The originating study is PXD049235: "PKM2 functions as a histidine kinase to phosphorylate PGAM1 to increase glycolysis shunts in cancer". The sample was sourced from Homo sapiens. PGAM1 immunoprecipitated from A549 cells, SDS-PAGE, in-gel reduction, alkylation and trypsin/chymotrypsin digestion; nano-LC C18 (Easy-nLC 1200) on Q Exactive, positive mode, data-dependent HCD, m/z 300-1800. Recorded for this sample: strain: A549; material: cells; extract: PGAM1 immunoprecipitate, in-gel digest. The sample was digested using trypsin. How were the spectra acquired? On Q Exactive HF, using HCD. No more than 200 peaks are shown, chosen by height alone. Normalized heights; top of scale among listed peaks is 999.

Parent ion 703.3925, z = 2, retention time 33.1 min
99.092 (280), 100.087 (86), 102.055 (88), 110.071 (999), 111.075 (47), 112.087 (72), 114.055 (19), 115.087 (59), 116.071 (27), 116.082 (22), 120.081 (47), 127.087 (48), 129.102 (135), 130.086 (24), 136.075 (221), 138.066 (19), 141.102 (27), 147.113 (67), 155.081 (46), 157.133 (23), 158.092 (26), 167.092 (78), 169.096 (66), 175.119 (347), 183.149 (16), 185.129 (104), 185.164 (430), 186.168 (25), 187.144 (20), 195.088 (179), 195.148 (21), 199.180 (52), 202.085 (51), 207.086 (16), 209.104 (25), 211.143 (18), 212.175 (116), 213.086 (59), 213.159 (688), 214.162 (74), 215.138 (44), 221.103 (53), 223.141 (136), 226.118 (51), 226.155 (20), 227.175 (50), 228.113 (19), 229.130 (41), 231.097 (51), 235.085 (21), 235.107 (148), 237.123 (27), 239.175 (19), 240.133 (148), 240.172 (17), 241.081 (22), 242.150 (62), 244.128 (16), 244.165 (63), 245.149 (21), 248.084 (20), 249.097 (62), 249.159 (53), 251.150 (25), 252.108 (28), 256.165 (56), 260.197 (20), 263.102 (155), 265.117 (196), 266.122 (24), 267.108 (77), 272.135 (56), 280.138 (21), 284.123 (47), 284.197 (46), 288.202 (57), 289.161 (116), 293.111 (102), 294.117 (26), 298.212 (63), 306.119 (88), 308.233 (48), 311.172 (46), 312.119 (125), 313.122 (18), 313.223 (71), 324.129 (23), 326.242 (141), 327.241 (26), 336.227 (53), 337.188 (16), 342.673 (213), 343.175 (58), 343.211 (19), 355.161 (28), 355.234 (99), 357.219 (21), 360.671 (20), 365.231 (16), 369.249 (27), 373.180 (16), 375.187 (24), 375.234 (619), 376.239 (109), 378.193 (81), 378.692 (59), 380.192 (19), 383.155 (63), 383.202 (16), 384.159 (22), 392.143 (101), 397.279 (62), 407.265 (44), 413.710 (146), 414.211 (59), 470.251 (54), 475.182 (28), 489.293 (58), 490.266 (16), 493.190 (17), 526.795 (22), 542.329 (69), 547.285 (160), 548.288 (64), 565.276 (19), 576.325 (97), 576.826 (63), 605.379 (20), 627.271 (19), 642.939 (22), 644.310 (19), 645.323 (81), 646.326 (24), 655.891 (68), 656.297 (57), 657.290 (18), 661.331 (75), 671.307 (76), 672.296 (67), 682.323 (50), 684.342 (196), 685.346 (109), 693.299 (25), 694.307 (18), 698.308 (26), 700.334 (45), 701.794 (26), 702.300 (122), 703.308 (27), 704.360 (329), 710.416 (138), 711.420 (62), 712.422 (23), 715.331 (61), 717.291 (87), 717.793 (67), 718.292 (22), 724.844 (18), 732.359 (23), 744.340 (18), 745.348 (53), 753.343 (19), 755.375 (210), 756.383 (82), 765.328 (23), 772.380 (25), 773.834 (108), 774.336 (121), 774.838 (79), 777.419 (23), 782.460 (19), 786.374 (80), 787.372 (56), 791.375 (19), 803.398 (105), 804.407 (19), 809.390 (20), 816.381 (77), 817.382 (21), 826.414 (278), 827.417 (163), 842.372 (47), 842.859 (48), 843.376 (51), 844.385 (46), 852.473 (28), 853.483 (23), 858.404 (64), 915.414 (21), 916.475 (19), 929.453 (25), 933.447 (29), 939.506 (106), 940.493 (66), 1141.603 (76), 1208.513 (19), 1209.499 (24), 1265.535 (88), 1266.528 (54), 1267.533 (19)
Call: no reliable match